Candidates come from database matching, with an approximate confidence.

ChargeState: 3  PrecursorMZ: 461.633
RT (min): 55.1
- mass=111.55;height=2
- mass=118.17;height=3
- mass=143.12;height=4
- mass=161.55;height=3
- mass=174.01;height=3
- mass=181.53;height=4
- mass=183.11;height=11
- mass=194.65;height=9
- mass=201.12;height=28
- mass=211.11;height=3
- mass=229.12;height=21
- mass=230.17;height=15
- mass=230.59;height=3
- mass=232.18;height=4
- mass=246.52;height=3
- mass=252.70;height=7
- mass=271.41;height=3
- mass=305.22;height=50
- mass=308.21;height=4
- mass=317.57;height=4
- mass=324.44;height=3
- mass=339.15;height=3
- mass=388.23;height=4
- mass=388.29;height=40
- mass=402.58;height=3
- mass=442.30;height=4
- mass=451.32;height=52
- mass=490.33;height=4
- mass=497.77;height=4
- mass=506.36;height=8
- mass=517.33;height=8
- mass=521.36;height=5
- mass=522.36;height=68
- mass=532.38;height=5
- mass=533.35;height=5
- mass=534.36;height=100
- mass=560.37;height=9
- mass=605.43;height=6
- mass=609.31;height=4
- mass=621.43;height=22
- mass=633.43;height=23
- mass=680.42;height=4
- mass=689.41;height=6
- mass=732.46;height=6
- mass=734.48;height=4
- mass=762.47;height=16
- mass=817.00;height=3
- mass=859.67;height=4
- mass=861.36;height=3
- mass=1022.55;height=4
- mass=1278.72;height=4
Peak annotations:
  534.36 b2
  522.36 y2
  451.32 y1
  305.22 cleaved tag
  201.12 int VE-CO
  633.43 b3
  621.43 y3
  229.12 int VE
  762.47 b4
  506.36 a2
  517.33 b2-NH3
  605.43 a3
  732.46 y4-H2O
  532.38 int K(tmtpro)V
  308.21 b3-H2O 2+
  734.48 a4
  211.11 int VE-H2O
Best hit: TK(tmtpro)VEVAK(tmtpro)
Match confidence: very strong, 99%
Modified residues: a TMTpro tag on K2 and a TMTpro tag on K7
Molecular formula: C50[13C]14H113N11[15N]4O17
Share of listed intensity explained: 69%
Bonds covered: 5 of 6
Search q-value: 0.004
Neutral mass: 1381.877 Da
Residues whose order the peaks leave open: T1-K2

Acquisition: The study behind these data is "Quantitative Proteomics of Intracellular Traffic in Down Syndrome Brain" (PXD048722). Organism: Mus musculus. Recorded for this sample: strain: Ts65Dn x B6C3F1 offspring; material: cerebral cortex synaptic fraction; extract: Triton-insoluble synaptic fraction. Enzyme: trypsin. Tandem mass spectra were obtained on Orbitrap Fusion.